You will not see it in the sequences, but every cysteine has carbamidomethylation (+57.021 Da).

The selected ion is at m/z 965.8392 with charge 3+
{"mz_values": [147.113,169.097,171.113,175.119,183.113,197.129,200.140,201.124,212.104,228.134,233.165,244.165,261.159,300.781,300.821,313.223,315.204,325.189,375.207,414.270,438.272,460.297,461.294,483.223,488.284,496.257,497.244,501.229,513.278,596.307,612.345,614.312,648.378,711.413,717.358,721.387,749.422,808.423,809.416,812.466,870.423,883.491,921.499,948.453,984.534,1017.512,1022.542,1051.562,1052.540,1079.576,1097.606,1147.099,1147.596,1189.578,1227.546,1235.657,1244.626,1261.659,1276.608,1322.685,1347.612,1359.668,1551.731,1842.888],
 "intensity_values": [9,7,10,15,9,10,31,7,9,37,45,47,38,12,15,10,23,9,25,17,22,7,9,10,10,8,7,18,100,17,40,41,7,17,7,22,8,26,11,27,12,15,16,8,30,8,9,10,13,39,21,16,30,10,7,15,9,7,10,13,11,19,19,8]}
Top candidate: LGAPVSSGLSDLFDLTSGVGTLSGSYVAPK
Probability: 0.99
Molecular formula: C129H207N31O44
Theoretical neutral mass: 2894.4913 Da
Error: +1.5 ppm
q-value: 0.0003
Source protein: AP-1 complex subunit beta-1 (Ap1b1, P52303)
Protein's organism: Rattus norvegicus
Stretches of unproven order: L1-G2, A3-V5, G8-D14, L15-T16, G18-V19, G24-Y26
Identified fragments: [(244.165, "y2+"), (612.345, "b7+"), (1079.576, "y11+"), (808.423, "y8+"), (315.204, "y3+"), (438.272, "b5+"), (721.387, "y7+"), (1359.668, "b14+"), (414.270, "y4+"), (921.499, "y9+"), (1235.657, "y13+"), (1322.685, "y14+"), (171.113, "b2+"), (1022.542, "y10+"), (325.189, "int(GAPV)"), (147.113, "y1+")]

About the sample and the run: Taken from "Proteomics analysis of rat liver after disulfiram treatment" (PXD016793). Sample: Rattus norvegicus. Sample conditions: strain: Sprague-Dawley; material: liver; treatment: none (standard diet alone); dose: 0 mg/kg body weight; medium: standard diet; time: 12 weeks. Proteolysis: trypsin. Spectra were recorded on Q Exactive using HCD fragmentation.